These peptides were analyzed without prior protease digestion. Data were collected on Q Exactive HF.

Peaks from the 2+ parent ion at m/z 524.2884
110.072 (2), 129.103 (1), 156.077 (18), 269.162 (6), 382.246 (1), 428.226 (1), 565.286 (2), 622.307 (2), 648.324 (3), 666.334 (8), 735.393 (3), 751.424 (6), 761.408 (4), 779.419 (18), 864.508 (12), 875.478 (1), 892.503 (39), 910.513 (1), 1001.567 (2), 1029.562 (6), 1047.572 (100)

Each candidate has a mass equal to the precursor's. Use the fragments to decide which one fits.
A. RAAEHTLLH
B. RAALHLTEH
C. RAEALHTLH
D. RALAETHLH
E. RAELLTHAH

RAAEHTLLH, choice A.

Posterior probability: 0.99
Fragment annotation:
immonium H: 110.07
y1: 156.08
y2: 269.16
y3: 382.25
b4: 428.23
b5: 565.29
b6-H2O: 648.32
b6: 666.33
a7: 751.42
b7-H2O: 761.41
b7: 779.42
a8: 864.51
b8-NH3: 875.48
b8: 892.50
precursor: 1047.57